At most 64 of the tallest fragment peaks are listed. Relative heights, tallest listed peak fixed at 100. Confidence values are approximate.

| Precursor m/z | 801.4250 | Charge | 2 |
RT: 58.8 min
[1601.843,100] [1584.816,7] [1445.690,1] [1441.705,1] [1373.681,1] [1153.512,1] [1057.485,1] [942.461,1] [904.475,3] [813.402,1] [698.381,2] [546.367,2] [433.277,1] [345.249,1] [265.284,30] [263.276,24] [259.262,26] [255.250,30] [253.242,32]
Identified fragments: 433.277: b1 | 546.367: b2 | 698.381: y3 | 813.402: y4 | 904.475: b5 | 942.461: y5
Peptide matches:
1. [+304.2071]-QLNEDC[+57.0215]SK[+304.2071]: 90%
Mods: a TMTpro tag on the N-terminus, carbamidomethylation on C6 and a TMTpro tag on K8; Monoisotopic mass: 1600.8376 Da; Explained intensity: 4%; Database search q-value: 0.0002; Precursor neutral mass: 1600.835 Da; Order taken from the database: C6-K8

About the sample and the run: Organism: Cricetulus griseus. The sample: run type: fraction series; strain: CHO-K1 GS; material: cells; extract: tryptic peptides, high pH reversed-phase fraction; fraction: fraction 2. The proteins had been digested by trypsin. Acquired on timsTOF Pro.